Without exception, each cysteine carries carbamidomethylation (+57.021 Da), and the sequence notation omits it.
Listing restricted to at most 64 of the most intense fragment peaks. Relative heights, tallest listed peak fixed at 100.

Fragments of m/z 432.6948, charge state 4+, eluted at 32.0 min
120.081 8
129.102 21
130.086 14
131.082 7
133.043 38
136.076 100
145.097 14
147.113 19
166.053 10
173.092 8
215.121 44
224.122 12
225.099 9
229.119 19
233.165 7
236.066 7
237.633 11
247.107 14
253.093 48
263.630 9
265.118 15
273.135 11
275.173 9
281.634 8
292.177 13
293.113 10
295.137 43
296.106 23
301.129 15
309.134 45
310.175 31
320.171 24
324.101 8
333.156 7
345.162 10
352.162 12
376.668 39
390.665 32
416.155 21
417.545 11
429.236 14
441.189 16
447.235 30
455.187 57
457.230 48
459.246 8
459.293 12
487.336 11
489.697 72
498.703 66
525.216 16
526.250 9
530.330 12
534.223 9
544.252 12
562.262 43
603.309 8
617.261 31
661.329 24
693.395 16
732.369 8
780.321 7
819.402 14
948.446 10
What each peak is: {"y1": 147.113, "y2": 310.175, "y3": 447.235, "y3++": 224.122, "y4": 562.262, "y4++": 281.634, "y5": 661.329, "y6": 732.369, "y7": 819.402, "y8": 948.446, "b2": 320.171, "b3": 457.230, "b3++": 229.119, "b4": 617.261, "b4++": 309.134, "b5": 780.321, "b5++": 390.665, "b6++": 455.187, "b7++": 498.703, "b8++": 534.223, "y1-H2O": 129.102, "y1-NH3": 130.086, "y4-H2O": 544.252, "b7-H2O++": 489.697, "b8-H2O++": 525.216, "a2": 292.177, "a3": 429.236, "internal DH-CO": 225.099, "internal DH": 253.093, "internal YE-CO": 265.118, "internal YH-CO": 273.135, "internal YE": 293.113, "internal CY-CO": 296.106, "internal YH": 301.129, "internal CY": 324.101, "internal VDH": 352.162, "internal DHY": 416.155, "immonium C(cam)": 133.043, "immonium Y": 136.076}
Candidate peptides: {"RYHCYESAVDHYK": "99%"}
PTMs: only the fixed ones
Calculated monoisotopic mass: 1726.7522 Da
Share of listed intensity explained: 74%
Cleavages seen: 11 of 12
Source protein: Uncharacterized protein LOC113508980 isoform X1 (LOC113508980, A0A7E5X457)
Position in protein: 329-341
Taxon: Trichoplusia ni
Stretches of unproven order: R1-Y2

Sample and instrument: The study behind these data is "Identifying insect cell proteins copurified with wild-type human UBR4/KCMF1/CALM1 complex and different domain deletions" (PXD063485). Organism of origin: Trichoplusia ni. Recorded for this sample: strain: High Five cells; material: purified recombinant human UBR4/KCMF1/CALM1 complex with copurified insect proteins; extract: HisTrap affinity and size-exclusion purification. Proteins were cut into peptides with trypsin. Spectra were recorded on Orbitrap Exploris 480 using HCD fragmentation.